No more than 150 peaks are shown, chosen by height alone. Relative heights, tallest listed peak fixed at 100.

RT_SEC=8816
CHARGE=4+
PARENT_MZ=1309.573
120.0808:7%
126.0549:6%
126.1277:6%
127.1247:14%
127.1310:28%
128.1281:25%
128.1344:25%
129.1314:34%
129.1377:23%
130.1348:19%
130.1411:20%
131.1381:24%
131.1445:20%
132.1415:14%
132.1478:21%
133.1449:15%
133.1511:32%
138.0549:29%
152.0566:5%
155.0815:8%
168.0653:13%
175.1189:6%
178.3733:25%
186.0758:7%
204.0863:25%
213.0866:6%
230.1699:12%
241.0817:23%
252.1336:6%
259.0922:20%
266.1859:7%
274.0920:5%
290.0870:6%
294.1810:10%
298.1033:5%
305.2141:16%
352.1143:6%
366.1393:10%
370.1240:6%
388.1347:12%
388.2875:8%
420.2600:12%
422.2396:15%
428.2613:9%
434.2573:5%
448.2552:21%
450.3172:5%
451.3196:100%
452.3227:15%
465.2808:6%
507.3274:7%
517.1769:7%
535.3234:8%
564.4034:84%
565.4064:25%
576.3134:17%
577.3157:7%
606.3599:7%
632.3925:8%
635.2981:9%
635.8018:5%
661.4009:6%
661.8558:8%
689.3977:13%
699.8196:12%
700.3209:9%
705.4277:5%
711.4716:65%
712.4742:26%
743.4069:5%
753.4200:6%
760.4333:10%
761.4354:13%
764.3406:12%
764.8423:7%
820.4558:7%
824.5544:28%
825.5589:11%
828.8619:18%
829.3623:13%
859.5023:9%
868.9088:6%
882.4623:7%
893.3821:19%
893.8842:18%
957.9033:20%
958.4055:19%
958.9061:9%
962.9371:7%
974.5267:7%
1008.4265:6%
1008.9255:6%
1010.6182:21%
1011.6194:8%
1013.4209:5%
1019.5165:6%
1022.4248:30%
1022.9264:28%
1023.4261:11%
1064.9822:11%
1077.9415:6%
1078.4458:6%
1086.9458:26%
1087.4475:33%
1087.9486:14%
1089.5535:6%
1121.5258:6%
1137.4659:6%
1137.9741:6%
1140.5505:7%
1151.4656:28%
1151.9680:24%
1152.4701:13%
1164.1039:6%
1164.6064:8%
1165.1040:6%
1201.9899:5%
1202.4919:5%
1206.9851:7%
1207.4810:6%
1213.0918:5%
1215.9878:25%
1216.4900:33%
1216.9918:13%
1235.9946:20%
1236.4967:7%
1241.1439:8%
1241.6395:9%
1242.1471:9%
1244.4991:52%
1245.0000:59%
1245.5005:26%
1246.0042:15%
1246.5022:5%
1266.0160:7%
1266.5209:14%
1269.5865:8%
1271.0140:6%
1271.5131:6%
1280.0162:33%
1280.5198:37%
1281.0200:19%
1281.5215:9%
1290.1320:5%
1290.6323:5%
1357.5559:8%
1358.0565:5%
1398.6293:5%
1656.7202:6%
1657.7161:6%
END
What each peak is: 120.0808: imm. F, 126.1277: reporter, 127.1247: reporter, 127.1310: reporter, 128.1281: reporter, 128.1344: reporter, 129.1314: reporter, 129.1377: reporter, 130.1348: reporter, 130.1411: reporter, 131.1381: reporter, 131.1445: reporter, 132.1415: reporter, 132.1478: reporter, 133.1449: reporter, 133.1511: reporter, 155.0815: internal PG, 241.0817: internal EE-H2O, 252.1336: internal PGP, 259.0922: internal EE, 294.1810: internal PPV, 305.2141: intact tag, 370.1240: internal EEE-H2O, 388.1347: internal EEE, 422.2396: internal PPVQ, 448.2552: internal PGPPV, 451.3196: y1, 452.3227: y1 M+1, 517.1769: internal EEEE, 535.3234: internal PPVQL, 564.4034: y2, 565.4064: y2 M+1, 576.3134: internal PGPPVQ, 577.3157: internal PGPPVQ M+1, 606.3599: internal PPVQLA, 635.2981: b7 2+, 635.8018: b7 2+ M+1, 699.8196: b8 2+, 700.3209: b8 2+ M+1, 711.4716: y3, 712.4742: y3 M+1, 753.4200: b3, 764.3406: b9 2+, 764.8423: b9 2+ M+1, 824.5544: y4, 825.5589: y4 M+1, 828.8619: b10 2+, 829.3623: b10 2+ M+1, 882.4623: b4, 893.3821: b11 2+, 893.8842: b11 2+ M+1, 957.9033: b12 2+, 958.4055: b12 2+ M+1, 958.9061: b12 2+ M+2, 1010.6182: y6, 1011.6194: y6 M+1, 1013.4209: b13-H2O 2+, 1022.4248: b13 2+, 1022.9264: b13 2+ M+1, 1023.4261: b13 2+ M+2, 1077.9415: b14-H2O 2+, 1078.4458: b14-H2O 2+ M+1, 1086.9458: b14 2+, 1087.4475: b14 2+ M+1, 1087.9486: b14 2+ M+2, 1140.5505: b6, 1151.4656: b15 2+, 1151.9680: b15 2+ M+1, 1152.4701: b15 2+ M+2, 1206.9851: b16-H2O 2+, 1207.4810: b16-H2O 2+ M+1, 1213.0918: y19-H3PO4 2+, 1215.9878: b16 2+, 1216.4900: b16 2+ M+1, 1216.9918: b16 2+ M+2, 1235.9946: b17-NH3 2+, 1236.4967: b17-NH3 2+ M+1, 1244.4991: b17 2+, 1245.0000: b17 2+ M+1, 1245.5005: b17 2+ M+2, 1246.0042: b17 2+ M+3, 1269.5865: b7, 1271.0140: b18-H2O 2+, 1271.5131: b18-H2O 2+ M+1, 1280.0162: b18 2+, 1280.5198: b18 2+ M+1, 1281.0200: b18 2+ M+2, 1281.5215: b18 2+ M+3, 1290.1320: y21-H3PO4 2+, 1290.6323: y21-H3PO4 2+ M+1, 1398.6293: b8, 1656.7202: b10, 1657.7161: b10 M+1
Peptide: [TMTpro]-RYEEEEEEEEEEEEEEGAPGPPVQLAVDDS[Phospho]S[Phospho]DEGELFLK[TMTpro]
Certainty: 99%
Modifications: a TMTpro tag on the N-terminus, phosphorylation on S30, phosphorylation on S31 and a TMTpro tag on K39
Molecular formula: C204[13C]14H332N46[15N]4O94P2
Theoretical neutral mass: 5234.2562 Da
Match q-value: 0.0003
Source protein: Protein KRI1 homolog (Kri1, F6WIU1)
Protein's organism: Mus musculus
Order not fixed by the main ion series: R1-E3, P19-E33, G34-E35

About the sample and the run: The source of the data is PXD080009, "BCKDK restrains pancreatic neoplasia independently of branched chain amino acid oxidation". The sample is from Mus musculus. Sample conditions: material: pancreas tissue; extract: phosphopeptide enrichment (Fe-NTA). Protein digestion was performed with trypsin. Spectra were acquired by HCD fragmentation; the instrument was Orbitrap Fusion Lumos.